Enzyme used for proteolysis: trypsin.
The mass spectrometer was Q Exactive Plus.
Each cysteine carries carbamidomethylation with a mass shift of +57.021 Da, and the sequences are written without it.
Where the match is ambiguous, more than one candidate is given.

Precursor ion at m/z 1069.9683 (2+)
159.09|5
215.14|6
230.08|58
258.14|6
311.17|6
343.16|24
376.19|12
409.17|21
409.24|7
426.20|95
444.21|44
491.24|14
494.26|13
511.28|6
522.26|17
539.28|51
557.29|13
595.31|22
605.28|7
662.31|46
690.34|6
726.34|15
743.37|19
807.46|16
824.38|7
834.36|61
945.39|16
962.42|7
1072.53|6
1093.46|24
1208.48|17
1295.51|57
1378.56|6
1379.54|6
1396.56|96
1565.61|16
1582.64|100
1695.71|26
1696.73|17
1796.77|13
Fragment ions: y4 491.24; y5 605.28; y6 662.31; y8 834.36; y9 962.42; y10 1093.46; y11 1208.48; y12 1295.51; y13 1396.56; y14 1582.64; y15 1695.71; y16 1796.77; b2 230.08; b3 343.16; b4 444.21; b5 557.29; b6 743.37; y2-NH3 258.14; y9-NH3 945.39; y13-H2O 1378.56; y13-NH3 1379.54; y14-NH3 1565.61; b4-H2O 426.20; b5-H2O 539.28; b6-NH3 726.34; LT internal 215.14; imm. W 159.09
First choice: DNLTLWTSDMQGDGNSEQK 99%
Calculated monoisotopic mass: 2137.9222 Da | Precursor mass error: -0.1 ppm | Intensity explained: 84% | Cleavages seen: 13 of 18